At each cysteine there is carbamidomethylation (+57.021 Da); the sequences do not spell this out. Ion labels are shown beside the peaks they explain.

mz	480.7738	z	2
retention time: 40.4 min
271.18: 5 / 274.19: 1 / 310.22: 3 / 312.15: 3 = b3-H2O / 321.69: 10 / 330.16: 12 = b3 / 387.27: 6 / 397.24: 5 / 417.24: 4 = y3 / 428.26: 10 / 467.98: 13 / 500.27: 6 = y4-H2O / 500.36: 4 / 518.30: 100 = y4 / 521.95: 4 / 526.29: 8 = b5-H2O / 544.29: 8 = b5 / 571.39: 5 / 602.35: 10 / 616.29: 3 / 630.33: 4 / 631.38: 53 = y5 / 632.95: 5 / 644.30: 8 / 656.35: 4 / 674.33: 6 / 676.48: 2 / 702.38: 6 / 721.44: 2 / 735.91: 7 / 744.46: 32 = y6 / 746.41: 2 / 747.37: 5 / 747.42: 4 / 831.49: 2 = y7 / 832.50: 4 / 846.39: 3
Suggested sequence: ESLITELR
Estimated confidence: 0.99
Other possibilities: n/a
Chemical formula: C41H73N11O15; Monoisotopic mass: 959.5288 Da; Error: +4.5 ppm; Neutral mass: 959.533 Da; Stretches of unproven order: E6-R8

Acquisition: Sample organism: Arabidopsis thaliana. Digest: trypsin. Note that the instrument was timsTOF Pro 2.